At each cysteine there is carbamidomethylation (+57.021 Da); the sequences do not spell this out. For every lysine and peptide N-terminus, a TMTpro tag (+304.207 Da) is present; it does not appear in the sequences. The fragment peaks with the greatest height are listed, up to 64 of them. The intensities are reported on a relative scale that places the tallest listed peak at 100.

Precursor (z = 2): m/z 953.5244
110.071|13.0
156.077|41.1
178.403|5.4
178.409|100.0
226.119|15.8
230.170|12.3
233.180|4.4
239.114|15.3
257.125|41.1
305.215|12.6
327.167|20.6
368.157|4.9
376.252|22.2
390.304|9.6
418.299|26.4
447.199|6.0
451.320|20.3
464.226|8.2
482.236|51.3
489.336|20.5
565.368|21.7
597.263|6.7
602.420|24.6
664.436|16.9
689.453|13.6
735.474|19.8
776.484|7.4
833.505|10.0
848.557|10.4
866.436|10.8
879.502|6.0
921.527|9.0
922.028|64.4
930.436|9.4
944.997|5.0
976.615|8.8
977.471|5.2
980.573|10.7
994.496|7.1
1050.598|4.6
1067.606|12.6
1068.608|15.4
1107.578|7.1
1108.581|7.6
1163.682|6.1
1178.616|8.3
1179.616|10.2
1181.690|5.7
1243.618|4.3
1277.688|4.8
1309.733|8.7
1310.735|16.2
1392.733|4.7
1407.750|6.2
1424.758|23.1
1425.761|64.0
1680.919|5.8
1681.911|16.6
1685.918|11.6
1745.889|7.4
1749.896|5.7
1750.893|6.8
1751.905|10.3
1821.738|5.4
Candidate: LFVALQGCM(ox)DK - 90%
Monoisotopic mass: 1905.0349 Da | Bond coverage: 7 of 10 | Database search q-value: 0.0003 | Protein: Very long-chain specific acyl-CoA dehydrogenase, mitochondrial (ACADVL, P49748) | Precursor neutral mass: 1905.034 Da
Identified fragments: 305.215 [cleaved tag], 390.304 [a_1], 418.299 [b_1], 451.320 [y_1], 565.368 [b_2], 664.436 [b_3], 735.474 [b_4], 848.557 [b_5], 866.436 [y_5-CH4SO], 921.527 [p-CH4SO++], 930.436 [y_5], 976.615 [b_6], 994.496 [y_6-CH4SO], 1107.578 [y_7-CH4SO], 1108.581 [y_7-CH4SO 13C], 1178.616 [y_8-CH4SO], 1179.616 [y_8-CH4SO 13C], 1277.688 [y_9-CH4SO], 1424.758 [y_10-CH4SO]

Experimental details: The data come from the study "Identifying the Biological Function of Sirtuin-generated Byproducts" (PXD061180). organism=Homo sapiens. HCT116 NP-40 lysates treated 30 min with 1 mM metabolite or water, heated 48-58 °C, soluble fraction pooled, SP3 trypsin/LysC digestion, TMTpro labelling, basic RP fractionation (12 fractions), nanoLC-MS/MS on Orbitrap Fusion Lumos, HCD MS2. Recorded for this sample: strain: HCT116; material: cell lysate; extract: soluble fraction after 48-58 °C heat gradient; multiplexed treatments: water control, O-acetyl-ADP-ribose, ADP-ribose, nicotinamide, NAD, AMP (1 mM each). Protease: trypsin. The spectra come from Orbitrap Fusion Lumos, and fragmentation was by HCD.